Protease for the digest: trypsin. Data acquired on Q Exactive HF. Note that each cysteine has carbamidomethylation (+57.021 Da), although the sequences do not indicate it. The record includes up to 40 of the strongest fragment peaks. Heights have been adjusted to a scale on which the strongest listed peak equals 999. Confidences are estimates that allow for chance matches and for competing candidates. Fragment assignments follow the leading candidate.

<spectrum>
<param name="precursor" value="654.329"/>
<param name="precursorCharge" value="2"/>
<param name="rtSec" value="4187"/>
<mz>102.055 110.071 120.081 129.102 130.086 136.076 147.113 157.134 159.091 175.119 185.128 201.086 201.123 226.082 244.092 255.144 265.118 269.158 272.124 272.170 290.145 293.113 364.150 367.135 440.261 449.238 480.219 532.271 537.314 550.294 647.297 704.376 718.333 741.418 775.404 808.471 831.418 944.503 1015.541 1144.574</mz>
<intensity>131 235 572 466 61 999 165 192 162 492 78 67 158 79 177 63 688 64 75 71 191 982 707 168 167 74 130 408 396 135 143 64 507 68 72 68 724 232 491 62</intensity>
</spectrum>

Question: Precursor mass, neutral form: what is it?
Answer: Result 1306.643 Da; calc: (m/z − 1.00728) × 2.

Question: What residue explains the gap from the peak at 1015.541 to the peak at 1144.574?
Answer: Between the peaks lies a gap of 129.033, matching glutamate (E), for which the residue mass is 129.043.

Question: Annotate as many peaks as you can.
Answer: 136.076 imm Y | 293.113 b2 | 831.418 y7 | 364.150 b3 | 265.118 a2 | 718.333 y6 | 175.119 y1 | 1015.541 y9 | 532.271 y4 | 944.503 y8 | 157.134 internal AI-CO | 290.145 y2 | 647.297 y5 | 102.055 imm E | 185.128 internal AI | 201.086 internal EA | 1144.574 y10

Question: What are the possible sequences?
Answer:
- YEAIIADLEDR, 0.99

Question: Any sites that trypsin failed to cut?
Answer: Missed sites: 0.

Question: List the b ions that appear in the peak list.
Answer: b2 and b3.

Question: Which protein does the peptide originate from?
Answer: Myosin motor domain-containing protein (DPMN_026642, A0A9D4RDQ0), residues 925 to 935; the same sequence is also encoded elsewhere (other genes: 1).

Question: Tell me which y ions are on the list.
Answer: y1, y2, y4, y5, y6, y7, y8, y9 and y10.